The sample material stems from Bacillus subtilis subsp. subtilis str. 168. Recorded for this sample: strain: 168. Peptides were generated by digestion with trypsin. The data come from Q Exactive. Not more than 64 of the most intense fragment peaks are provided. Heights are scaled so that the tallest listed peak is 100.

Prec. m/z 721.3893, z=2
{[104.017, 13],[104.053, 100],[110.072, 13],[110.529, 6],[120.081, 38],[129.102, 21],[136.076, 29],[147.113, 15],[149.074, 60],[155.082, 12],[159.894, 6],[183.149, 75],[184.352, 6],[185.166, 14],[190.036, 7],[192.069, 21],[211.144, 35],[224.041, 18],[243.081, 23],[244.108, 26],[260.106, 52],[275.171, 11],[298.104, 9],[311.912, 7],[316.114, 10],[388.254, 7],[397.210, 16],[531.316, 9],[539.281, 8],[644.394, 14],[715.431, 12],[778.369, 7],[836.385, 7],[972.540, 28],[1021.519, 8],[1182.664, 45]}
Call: MQPLADAAIE(me)LQK - 90%
Mods: methylation on E10 | Molecular formula: C63H108N16O20S | Backbone bonds with an ion: 8 of 12 | From protein: Valine--tRNA ligase (valS, Q05873) | Location: 368-380 | Protein's organism: Bacillus subtilis | Observed mass: 1440.764 Da
Peak assignments: 147.11 y1, 275.17 y2, 388.25 y3, 531.32 y4, 644.39 y5, 715.43 y6, 972.54 y9, 1182.66 y11, 260.11 b2, 129.10 y1-H2O, 243.08 b2-NH3, 183.15 int. PL-CO, 211.14 int. PL, 397.21 int. PLAD, 539.28 int. PLADAA, 104.05 Imm-M